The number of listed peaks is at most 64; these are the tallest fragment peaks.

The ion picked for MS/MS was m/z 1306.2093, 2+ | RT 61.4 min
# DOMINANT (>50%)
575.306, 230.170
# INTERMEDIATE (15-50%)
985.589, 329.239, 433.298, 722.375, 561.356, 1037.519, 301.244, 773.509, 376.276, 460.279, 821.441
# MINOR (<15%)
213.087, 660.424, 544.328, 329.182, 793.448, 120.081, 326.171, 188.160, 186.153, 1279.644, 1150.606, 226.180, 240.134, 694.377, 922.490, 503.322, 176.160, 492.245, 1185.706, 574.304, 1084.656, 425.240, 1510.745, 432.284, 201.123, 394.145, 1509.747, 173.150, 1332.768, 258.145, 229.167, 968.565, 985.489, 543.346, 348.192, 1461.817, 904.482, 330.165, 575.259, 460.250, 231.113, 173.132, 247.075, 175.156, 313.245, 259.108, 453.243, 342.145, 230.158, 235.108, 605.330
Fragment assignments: 376.276: y1 +K[TMT6plex]; 433.298: y2 +G; 561.356: y3 +Q; 660.424: y4 +V; 773.509: y5 +L; 985.589: y7 +PD; 1084.656: y8 +V; 1185.706: y9 +T; 1332.768: y10 +F; 1461.817: y11 +E; 329.239: b1 +[TMT6plex]-V; 460.279: b2 +M; 575.306: b3 +D; 722.375: b4 +F; 821.441: b5 +V; 922.490: b6 +T; 1037.519: b7 +D; 1150.606: b8 +L; 1279.644: b9 +E; 543.346: y3-H2O; 544.328: y3-NH3; 968.565: y7-NH3; 904.482: b6-H2O; 1509.747: b11-H2O; 301.244: a1; 432.284: a2; 694.377: a4; 793.448: a5; 201.123: internal VT; 213.087: internal PD; 247.075: internal MD; 326.171: internal PDL; 330.165: internal TDL; 348.192: internal FVT; 394.145: internal MDF; 425.240: internal VPDL; 120.081: immonium F; 230.170: tag ion; 1510.745: b11-H2O M+1
Proposed peptides:
#1 [TMT6plex]-VMDFVTDLEFTVPDLVQGK[TMT6plex] | 0.99
Mods: a TMT 6/10/11-plex tag on the N-terminus and a TMT 6/10/11-plex tag on K19; Share of listed intensity explained: 89%; Backbone bonds with an ion: 17 of 18; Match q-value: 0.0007; Protein match: Titin (Ttn, A2ASS6); Location: 15326-15344; Observed mass: 2610.404 Da

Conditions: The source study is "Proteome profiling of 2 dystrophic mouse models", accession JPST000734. Sample from Mus musculus. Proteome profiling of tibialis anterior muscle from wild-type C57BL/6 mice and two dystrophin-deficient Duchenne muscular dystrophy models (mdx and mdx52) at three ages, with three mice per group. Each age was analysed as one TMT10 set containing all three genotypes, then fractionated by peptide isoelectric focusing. Sample details: strain: C57BL/6 background; material: tibialis anterior muscle; health: mixed: healthy and Duchenne muscular dystrophy models; time: 80 weeks of age; multiplexed genotypes: wild type, mdx, mdx52 (3 mice each); fraction: IEF fraction 07. For digestion, trypsin was used. Note that the data were acquired on Q Exactive with HCD fragmentation.